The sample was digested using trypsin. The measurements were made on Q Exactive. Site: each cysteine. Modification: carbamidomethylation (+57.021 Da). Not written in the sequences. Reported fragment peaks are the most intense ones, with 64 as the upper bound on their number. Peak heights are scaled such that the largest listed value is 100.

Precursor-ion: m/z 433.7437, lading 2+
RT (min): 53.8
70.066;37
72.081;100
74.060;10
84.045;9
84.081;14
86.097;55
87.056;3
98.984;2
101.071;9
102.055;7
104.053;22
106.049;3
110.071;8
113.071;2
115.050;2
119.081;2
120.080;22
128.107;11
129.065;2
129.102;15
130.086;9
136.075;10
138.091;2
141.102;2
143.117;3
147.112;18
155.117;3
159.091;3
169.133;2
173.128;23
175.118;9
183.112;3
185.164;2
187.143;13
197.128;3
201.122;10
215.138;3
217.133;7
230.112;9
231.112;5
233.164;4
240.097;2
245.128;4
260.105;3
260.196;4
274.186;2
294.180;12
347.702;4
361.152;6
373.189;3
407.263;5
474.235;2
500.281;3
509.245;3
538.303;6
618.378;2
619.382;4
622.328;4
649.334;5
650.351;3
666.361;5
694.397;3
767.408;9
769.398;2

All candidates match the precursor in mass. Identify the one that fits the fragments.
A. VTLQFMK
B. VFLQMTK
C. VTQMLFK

Answer: C

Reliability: 0.99
Peak labels:
m/z 72.081: imm V
m/z 74.060: imm T
m/z 84.045: imm Q-NH3
m/z 84.081: imm K-NH3
m/z 86.097: imm L/I
m/z 101.071: imm Q
m/z 104.053: imm M
m/z 120.080: imm F
m/z 129.102: y(1)-H2O
m/z 130.086: y(1)-NH3
m/z 147.112: y(1)
m/z 173.128: a(2)
m/z 183.112: b(2)-H2O
m/z 201.122: b(2)
m/z 230.112: TQ internal
m/z 260.105: QM internal
m/z 294.180: y(2)
m/z 361.152: TQM internal
m/z 373.189: QML internal
m/z 407.263: y(3)
m/z 474.235: TQML internal
m/z 538.303: y(4)
m/z 649.334: y(5)-NH3
m/z 666.361: y(5)
m/z 767.408: y(6)